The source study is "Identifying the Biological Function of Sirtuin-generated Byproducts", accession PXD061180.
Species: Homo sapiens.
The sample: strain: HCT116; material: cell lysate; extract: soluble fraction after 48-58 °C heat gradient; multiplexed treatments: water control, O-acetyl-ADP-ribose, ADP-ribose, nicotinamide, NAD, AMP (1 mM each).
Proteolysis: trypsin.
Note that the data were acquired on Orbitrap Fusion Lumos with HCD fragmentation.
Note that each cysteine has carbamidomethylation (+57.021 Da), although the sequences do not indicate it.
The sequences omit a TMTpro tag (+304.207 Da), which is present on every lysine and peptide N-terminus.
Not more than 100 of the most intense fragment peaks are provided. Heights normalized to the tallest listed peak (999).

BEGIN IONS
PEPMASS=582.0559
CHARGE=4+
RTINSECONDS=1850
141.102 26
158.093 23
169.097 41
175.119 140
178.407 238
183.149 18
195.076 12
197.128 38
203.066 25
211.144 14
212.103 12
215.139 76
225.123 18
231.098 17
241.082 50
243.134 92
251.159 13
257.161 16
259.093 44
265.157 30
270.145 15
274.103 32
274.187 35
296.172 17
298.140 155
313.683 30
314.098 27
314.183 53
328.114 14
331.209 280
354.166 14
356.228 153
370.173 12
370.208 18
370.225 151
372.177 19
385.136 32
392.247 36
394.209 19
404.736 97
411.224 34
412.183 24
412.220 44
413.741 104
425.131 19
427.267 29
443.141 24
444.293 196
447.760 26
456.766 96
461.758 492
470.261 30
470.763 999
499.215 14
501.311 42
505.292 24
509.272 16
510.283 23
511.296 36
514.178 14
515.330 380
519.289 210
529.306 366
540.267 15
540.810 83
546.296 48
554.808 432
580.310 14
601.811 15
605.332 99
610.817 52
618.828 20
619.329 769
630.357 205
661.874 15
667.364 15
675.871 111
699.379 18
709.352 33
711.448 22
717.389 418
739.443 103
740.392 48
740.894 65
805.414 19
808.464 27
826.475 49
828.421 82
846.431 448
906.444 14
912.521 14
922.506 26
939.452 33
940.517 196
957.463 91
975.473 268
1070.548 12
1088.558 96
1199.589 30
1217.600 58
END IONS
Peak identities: 175.12 y1; 274.19 y2; 331.21 y3; 444.29 y4; 515.33 y5; 630.36 y6; 717.39 y7; 846.43 y8; 975.47 y9; 1088.56 y10; 1217.60 y11; 392.25 b1; 529.31 b2; 265.16 b2^2+; 313.68 b3^2+; 739.44 b4; 370.23 b4^2+; 826.48 b5; 413.74 b5^2+; 940.52 b6; 470.76 b6^2+; 519.29 b7^2+; 554.81 b8^2+; 619.33 b9^2+; 675.87 b10^2+; 740.39 b11^2+; 158.09 y1-NH3; 257.16 y2-NH3; 314.18 y3-NH3; 427.27 y4-NH3; 699.38 y7-H2O; 828.42 y8-H2O; 957.46 y9-H2O; 1070.55 y10-H2O; 1199.59 y11-H2O; 511.30 b2-H2O; 808.46 b5-H2O; 404.74 b5-H2O^2+; 922.51 b6-H2O; 461.76 b6-H2O^2+; 510.28 b7-H2O^2+; 546.30 b8-NH3^2+; 610.82 b9-NH3^2+; 667.36 b10-NH3^2+; 501.31 a2; 711.45 a4; 912.52 a6; 141.10 internal PA-CO; 169.10 internal PA; 183.15 internal PL-CO; 203.07 internal SD; 211.14 internal PL; 212.10 internal NP; 215.14 internal EL-CO; 225.12 internal EL-H2O; 231.10 internal EE-CO; 241.08 internal EE-H2O; 243.13 internal EL; 259.09 internal EE; 274.10 internal SDA; 298.14 internal PAE; 354.17 internal ELE-H2O; 370.17 internal SNPA; 372.18 internal ELE; 411.22 internal PAEL; 412.18 internal NPAE; 412.22 internal PLSN; 509.27 internal PLSNP; 540.27 internal PAELE; 580.31 internal PLSNPA; 740.89 b11^2+ iso1
Suggested sequence: SHPLSNPAELEESDALGVR, probability 0.99
Modifications: only the fixed ones | Calculated mass: 2324.1933 Da | Precursor mass error: +0.5 ppm | Backbone bonds with an ion: 18 of 18 | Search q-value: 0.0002 | Protein: Isopentenyl-diphosphate Delta-isomerase 1 (IDI1, Q13907) | Position in protein: 87-105 | Protein's organism: Homo sapiens | Observed mass: 2324.194 Da | Order taken from the database: none